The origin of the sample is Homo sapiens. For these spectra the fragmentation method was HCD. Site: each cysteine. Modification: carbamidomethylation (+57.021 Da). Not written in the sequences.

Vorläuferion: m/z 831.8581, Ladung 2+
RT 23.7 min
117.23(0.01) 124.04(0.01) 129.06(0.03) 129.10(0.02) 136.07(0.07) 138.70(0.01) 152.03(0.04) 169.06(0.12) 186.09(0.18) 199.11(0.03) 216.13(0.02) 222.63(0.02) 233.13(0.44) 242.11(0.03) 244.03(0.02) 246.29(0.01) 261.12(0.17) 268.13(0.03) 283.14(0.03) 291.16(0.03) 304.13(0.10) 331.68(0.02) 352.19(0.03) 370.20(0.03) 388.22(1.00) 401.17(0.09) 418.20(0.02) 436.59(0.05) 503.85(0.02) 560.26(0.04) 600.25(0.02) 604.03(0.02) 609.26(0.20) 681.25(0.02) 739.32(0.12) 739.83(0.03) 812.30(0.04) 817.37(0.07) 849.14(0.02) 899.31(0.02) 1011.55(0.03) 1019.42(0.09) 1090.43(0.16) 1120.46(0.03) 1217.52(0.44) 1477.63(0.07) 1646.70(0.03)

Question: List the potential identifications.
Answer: GQPYPTSDQEGDPGSK
Certainty: secure, 99%
Other candidates: none

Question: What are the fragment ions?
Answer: y1-H2O+ 129.10 | immonium Y 136.07 | b2-NH3+ 169.06 | b2+ 186.09 | PT internal 199.11 | y2-H2O+ 216.13 | PY-CO internal 233.13 | PGS internal 242.11 | PY internal 261.12 | b3+ 283.14 | y3+ 291.16 | y4-H2O+ 370.20 | y4+ 388.22 | y6+ 560.26 | y12-H2O++ 600.25 | y12++ 609.26 | y14++ 739.32 | y8+ 817.37 | y10+ 1019.42 | y11+ 1120.46 | y12+ 1217.52 | y14+ 1477.63

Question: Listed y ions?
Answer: y3, y4, y6, y8, y10, y11, y12 and y14.

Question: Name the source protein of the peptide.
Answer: Ligand-dependent corepressor (LCOR, Q96JN0), residues 322 to 337.